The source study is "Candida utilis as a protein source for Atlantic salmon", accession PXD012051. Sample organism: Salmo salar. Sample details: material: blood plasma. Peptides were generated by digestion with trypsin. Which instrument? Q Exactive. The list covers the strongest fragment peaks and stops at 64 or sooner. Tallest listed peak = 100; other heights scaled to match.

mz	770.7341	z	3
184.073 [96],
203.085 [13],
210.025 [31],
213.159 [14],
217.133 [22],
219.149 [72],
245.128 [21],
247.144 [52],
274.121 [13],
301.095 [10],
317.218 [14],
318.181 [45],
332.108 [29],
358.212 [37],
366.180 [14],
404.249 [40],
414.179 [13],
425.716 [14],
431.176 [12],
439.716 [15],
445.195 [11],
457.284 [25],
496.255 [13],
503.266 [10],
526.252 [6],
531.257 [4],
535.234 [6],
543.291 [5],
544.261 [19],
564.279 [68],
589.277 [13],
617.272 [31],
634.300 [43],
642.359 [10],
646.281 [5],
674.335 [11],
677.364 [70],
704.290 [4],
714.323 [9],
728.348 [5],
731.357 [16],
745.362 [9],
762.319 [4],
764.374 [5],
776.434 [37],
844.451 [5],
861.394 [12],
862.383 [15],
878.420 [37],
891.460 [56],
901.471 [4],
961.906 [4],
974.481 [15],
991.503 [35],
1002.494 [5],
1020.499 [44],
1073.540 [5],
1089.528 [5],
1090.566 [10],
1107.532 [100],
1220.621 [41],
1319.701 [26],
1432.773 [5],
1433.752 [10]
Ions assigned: 317.218 is y3; 404.249 is y4; 564.279 is y5; 677.364 is y6; 776.434 is y7; 891.460 is y8; 1020.499 is y9; 1107.532 is y10; 1220.621 is y11; 1432.773 is y13; 247.144 is b2; 318.181 is b3; 634.300 is b6; 731.357 is b7; 878.420 is b8; 991.503 is b9; 1090.566 is b10; 1002.494 is y9-H2O; 1089.528 is y10-H2O; 617.272 is b6-NH3; 714.323 is b7-NH3; 861.394 is b8-NH3; 974.481 is b9-NH3; 1073.540 is b10-NH3; 219.149 is a2; 203.085 is int. AM; 213.159 is int. IV; 217.133 is int. PF-CO; 245.128 is int. PF; 274.121 is int. LC[Carbamidomethyl]; 332.108 is int. SED; 358.212 is int. PFI; 414.179 is int. MANP; 431.176 is int. SEDV; 445.195 is int. ISED
Best hit: VFAMANPFIVISEDVLC[Carbamidomethyl]SAVK
Reliability: 99%
Error: +0.2 ppm
Intensity explained: 73%
Bonds covered: 15 of 20
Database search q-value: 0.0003
From protein: LOW QUALITY PROTEIN: complement C3 (LOC106586139, A0A1S3PMF1)
Organism: Salmo salar
Observed mass: 2309.180 Da
Order not fixed by the main ion series: V1-F2, M4-N6, A19-K21